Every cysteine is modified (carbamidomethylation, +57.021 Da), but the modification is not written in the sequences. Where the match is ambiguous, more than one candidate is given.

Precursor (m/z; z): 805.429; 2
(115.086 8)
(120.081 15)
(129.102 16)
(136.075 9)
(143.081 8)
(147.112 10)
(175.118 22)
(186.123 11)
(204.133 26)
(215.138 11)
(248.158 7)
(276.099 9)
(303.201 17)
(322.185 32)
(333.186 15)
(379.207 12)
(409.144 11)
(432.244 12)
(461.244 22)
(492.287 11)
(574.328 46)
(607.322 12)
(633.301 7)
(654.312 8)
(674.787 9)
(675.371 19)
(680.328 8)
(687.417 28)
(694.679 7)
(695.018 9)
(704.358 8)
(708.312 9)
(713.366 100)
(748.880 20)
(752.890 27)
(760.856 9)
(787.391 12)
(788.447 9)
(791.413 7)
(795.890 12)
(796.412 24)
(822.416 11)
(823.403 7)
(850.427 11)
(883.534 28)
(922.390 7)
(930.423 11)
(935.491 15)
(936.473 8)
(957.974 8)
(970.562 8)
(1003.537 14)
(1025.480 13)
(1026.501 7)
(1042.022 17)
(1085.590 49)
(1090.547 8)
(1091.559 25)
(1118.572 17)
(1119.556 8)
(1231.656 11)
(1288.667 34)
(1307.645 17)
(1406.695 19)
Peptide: IAHGLDSQIGSVEVGK
Probability correct: 0.99
Modifications: none
Molecular formula: C69H116N20O24
Theoretical neutral mass: 1608.8471 Da
Explained intensity: 45%
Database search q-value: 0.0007
Peptide ends: one end was not made by the enzyme
Order not shown by the fragments: S7-Q8, G10-V12
Fragment annotation: {"y(1)-H2O": 129.102, "y(1)": 147.112, "y(2)-H2O": 186.123, "y(2)": 204.133, "y(3)": 303.201, "b(3)": 322.185, "b(4)": 379.207, "y(4)": 432.244, "b(5)": 492.287, "b(6)": 607.322, "y(7)": 675.371, "y(14)-H2O 2+": 704.358, "y(14) 2+": 713.366, "y(15) 2+": 748.880, "y(8)": 788.447, "precursor-H2O 2+": 796.412, "b(8)": 822.416, "b(9)": 935.491, "y(10)": 1003.537, "y(11)": 1118.572, "y(12)": 1231.656, "y(13)": 1288.667, "b(13)": 1307.645}

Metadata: The peptides result from digestion with trypsin. Instrument: Q Exactive (fragmentation by HCD).